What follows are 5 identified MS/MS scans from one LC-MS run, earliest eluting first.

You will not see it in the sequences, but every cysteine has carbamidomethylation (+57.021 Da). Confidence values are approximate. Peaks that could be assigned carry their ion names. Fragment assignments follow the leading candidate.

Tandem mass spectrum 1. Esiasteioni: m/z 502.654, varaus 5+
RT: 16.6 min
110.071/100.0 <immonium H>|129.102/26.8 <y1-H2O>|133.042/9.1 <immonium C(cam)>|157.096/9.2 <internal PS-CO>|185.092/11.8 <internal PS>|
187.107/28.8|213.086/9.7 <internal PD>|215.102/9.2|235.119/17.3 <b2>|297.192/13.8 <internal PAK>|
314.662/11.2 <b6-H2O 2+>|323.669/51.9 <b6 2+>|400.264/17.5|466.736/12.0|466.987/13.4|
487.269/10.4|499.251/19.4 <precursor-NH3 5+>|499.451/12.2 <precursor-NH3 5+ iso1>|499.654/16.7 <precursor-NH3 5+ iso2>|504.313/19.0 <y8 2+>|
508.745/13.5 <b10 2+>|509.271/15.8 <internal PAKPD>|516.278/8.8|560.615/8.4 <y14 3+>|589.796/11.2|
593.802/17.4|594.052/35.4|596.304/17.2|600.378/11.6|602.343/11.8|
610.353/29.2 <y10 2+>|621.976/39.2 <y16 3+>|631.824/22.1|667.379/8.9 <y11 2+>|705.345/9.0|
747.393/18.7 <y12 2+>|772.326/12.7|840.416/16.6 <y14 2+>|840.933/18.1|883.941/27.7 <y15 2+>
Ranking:
  HPAKPDPSGECNPDLRLRGHQK | strong, 90%

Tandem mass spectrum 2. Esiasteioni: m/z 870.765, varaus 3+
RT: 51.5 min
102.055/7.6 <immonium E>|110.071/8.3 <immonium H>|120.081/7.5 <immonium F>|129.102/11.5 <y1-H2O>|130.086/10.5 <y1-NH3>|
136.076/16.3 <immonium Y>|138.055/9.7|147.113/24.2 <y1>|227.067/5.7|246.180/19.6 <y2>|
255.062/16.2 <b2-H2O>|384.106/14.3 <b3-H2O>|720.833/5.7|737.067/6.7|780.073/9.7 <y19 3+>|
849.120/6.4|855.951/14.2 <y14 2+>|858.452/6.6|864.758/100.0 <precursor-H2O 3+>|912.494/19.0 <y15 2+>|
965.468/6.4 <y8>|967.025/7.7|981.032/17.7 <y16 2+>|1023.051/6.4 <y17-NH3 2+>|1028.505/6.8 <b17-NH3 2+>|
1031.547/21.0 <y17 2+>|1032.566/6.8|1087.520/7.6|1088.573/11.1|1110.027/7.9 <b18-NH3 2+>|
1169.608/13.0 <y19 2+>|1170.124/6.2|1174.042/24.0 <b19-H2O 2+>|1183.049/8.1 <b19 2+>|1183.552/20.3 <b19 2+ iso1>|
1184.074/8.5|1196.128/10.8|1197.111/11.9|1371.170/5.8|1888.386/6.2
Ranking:
  [+42.0106]-DDEFTHLYTLIVRPDNTYEVK | strong, 90%

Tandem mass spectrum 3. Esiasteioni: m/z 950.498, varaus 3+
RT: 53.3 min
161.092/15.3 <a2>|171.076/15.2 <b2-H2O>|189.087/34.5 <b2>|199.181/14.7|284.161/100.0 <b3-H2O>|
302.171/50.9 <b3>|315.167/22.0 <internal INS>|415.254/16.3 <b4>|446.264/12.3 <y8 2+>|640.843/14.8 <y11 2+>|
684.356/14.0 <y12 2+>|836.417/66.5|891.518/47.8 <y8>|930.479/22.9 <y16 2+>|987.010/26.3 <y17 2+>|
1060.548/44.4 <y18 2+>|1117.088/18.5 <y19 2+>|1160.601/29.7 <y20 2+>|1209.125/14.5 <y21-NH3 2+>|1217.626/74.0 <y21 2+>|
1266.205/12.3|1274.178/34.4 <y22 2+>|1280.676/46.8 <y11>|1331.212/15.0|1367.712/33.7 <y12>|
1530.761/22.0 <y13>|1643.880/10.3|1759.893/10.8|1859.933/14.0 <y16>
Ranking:
  STLINSLFLTDLYSPEYPGPSHRIK at M+1 | strong, 90%

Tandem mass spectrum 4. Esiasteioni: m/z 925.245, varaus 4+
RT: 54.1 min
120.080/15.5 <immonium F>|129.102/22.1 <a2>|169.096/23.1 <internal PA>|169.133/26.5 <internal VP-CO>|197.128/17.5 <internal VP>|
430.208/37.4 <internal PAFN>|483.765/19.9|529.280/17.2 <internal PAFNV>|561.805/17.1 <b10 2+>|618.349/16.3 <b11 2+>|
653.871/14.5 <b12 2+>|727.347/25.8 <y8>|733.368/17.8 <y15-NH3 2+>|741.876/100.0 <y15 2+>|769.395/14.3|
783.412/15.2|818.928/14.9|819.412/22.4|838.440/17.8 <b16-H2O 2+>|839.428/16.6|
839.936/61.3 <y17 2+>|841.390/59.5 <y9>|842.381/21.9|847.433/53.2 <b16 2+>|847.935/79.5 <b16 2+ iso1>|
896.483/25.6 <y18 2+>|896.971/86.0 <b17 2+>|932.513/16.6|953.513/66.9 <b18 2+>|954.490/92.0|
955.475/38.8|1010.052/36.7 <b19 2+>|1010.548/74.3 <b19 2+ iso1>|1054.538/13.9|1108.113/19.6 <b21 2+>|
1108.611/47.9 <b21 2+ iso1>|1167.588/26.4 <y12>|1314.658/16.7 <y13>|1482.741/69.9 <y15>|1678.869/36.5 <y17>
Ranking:
  GVPLYRHIADLAGNSEVILPVPAFNVINGGSHAGNK at M+1 | strong, 90%

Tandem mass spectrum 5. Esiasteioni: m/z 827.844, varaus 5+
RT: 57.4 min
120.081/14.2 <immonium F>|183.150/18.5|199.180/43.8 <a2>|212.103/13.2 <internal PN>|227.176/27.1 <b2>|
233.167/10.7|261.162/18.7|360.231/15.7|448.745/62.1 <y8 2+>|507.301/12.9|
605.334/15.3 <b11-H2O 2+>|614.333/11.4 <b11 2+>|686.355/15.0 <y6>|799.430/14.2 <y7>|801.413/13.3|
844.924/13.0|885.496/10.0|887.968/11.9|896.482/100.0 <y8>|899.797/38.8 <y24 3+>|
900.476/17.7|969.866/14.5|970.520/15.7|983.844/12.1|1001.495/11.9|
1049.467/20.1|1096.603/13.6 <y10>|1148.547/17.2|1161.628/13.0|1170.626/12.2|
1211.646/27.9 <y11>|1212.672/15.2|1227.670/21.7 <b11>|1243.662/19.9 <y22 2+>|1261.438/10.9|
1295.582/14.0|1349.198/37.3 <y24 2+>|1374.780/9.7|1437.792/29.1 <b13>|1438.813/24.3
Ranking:
  LLEGEESRISLPLPNFSSLNLRETNLDSLPLVDTHSK at M+1 | strong, 90%

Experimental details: Sample organism: Homo sapiens. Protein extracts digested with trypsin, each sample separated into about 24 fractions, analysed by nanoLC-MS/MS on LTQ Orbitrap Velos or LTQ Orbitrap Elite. Digestion of the proteins employed trypsin. The technique used to fragment the peptides was HCD.